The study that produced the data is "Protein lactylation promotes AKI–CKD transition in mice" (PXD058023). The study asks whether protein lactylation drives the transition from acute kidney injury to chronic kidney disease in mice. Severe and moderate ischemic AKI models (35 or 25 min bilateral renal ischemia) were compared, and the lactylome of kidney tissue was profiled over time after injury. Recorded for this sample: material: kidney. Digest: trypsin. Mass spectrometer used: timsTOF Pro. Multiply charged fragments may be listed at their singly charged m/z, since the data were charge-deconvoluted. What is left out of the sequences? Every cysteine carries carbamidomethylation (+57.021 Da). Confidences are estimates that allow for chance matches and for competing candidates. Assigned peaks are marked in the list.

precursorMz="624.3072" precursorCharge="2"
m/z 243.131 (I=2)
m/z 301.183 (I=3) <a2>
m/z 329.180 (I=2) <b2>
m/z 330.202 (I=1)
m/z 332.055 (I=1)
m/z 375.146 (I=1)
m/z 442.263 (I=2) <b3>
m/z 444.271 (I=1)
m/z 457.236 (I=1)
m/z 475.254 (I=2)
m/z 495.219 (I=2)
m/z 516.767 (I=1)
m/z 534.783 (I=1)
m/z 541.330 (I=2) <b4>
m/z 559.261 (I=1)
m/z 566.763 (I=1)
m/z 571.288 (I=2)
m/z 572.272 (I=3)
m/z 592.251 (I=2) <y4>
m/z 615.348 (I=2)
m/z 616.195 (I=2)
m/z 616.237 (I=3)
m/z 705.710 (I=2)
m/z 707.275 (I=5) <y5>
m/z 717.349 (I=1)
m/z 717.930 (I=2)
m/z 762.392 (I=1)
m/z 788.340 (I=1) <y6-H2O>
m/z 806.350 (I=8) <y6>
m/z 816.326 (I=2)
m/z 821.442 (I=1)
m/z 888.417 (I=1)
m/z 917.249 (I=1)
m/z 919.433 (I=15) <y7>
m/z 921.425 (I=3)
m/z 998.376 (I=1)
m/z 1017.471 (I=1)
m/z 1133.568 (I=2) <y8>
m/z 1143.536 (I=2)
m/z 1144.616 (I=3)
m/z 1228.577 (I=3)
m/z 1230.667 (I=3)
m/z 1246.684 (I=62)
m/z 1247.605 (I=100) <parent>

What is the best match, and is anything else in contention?
NK[hydroxyisobutyryl]IVDQCER (90%)

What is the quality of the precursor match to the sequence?
Calculated m/z 624.3061 implies an error of +1.8 ppm.